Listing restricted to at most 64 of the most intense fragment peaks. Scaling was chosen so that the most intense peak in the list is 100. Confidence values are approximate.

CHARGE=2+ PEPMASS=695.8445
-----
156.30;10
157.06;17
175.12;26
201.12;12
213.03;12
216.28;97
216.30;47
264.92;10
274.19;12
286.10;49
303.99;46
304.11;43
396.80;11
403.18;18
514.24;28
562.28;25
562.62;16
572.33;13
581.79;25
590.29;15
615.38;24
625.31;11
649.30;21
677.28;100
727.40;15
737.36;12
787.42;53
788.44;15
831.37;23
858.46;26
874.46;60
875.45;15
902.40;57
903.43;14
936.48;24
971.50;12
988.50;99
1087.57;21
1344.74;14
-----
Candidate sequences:
* SSEVNSGDDLIVR	99%
Modified residues: none
Error: +0.6 ppm
Explained intensity: 37%
Bond coverage: 7 of 12
Protein match: AU RNA-binding protein/enoyl-CoA hydratase (auh, F1RDX1)
Residues: 54-66
Organism: Danio rerio
Termini: one end was not made by the enzyme
Residues whose order the peaks leave open: S1-E3, G7-D8, D9-I11
Fragment annotation:
ion	m/z
b_2-18	157.06
y_1	175.12
y_2	274.19
b_3-18	286.10
b_3	304.11
b_4	403.18
y_5	615.38
y_7	787.42
y_8	874.46
y_9	988.50
y_10	1087.57

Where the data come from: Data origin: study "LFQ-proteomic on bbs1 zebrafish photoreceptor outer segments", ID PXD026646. In terms of species, the sample is from Danio rerio. The peptides come from proteins digested with trypsin. MS/MS on Q Exactive HF, fragmentation by HCD.